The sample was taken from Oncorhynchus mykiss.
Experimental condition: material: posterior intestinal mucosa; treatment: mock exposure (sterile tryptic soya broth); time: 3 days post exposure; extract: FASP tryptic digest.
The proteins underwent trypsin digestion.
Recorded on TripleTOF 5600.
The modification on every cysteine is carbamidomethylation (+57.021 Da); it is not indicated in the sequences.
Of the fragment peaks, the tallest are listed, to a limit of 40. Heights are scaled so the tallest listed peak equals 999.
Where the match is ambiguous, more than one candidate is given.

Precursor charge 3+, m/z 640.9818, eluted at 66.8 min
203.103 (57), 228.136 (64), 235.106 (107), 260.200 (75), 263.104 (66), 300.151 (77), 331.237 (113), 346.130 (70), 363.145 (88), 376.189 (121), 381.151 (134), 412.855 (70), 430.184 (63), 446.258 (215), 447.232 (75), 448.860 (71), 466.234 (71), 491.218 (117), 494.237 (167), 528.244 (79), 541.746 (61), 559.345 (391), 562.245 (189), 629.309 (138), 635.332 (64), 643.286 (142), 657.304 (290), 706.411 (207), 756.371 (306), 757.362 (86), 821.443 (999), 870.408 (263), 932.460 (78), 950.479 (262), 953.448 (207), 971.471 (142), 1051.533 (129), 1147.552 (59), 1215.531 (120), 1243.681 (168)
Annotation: 260.200 [y_2 +IK], 331.237 [y_3 +A], 446.258 [y_4 +D], 559.345 [y_5 +L], 706.411 [y_6 +F], 821.443 [y_7 +D], 950.479 [y_8 +E], 1051.533 [y_9 +T], 228.136 [b_2 +LN], 494.237 [b_4 +EH], 657.304 [b_5 +Y], 756.371 [b_6 +V], 870.408 [b_7 +N], 971.471 [b_8 +T], 1215.531 [b_10 +ED], 932.460 [y_8-H2O], 1147.552 [y_10-H2O], 953.448 [b_8-H2O], 541.746 [b_9-H2O(2+)], 629.309 [a_5], 263.104 [int(DF)], 376.189 [int(DFL)], 381.151 [int(NEH)], 491.218 [int(DFLD)]
Proposed peptide: LNEHYVNTEDFLDAIK - secure, 99%
Formula: C86H129N21O29; Stretches of unproven order: L1-N2, E3-H4, I15-K16